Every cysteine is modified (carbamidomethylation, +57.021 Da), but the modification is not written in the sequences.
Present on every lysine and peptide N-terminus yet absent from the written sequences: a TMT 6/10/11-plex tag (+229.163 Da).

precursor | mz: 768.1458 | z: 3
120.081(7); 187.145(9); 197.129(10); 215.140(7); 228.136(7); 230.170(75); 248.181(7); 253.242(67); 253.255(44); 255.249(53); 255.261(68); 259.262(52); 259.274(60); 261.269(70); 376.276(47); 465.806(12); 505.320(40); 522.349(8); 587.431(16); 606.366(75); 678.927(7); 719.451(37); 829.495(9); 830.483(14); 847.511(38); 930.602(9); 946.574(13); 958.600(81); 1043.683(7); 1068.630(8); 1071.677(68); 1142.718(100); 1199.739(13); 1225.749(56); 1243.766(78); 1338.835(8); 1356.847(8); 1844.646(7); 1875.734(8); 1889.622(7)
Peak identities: 376.28: y(1)+ +K, 505.32: y(2)+ +E, 606.37: y(3)+ +T, 719.45: y(4)+ +L, 847.51: y(5)+ +Q, 946.57: y(6)+ +V, 587.43: b(1)+ +K, 958.60: b(4)+ +IEE, 1071.68: b(5)+ +L, 1142.72: b(6)+ +A, 1243.77: b(7)+ +T, 1356.85: b(8)+ +L, 678.93: b(8)++, 829.50: y(5)-H2O+, 830.48: y(5)-NH3+, 1225.75: b(7)-H2O+, 1338.84: b(8)-H2O+, 930.60: a(4)+, 1043.68: a(5)+, 187.15: internal-TL-CO, 197.13: internal-TL-H2O, 215.14: internal-TL, 228.14: internal-VQ, 230.17: whole tag
Peptide call: KIEELATLVQLTEK (prob. 99%)
Modifications: only the fixed ones | Molecular formula: C96[13C]12H187N20[15N]3O30 | Source protein: Leucine-rich PPR motif-containing protein, mitochondrial (MGAL_10B060224, A0A8B6CJW3) | Protein positions: 864-877 | Organism: Mytilus galloprovincialis | Stretches of unproven order: I2-E4

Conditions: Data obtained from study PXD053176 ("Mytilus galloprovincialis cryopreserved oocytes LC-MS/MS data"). This sample is of Mytilus galloprovincialis origin. The protease used was trypsin. Which instrument? LTQ Orbitrap Elite.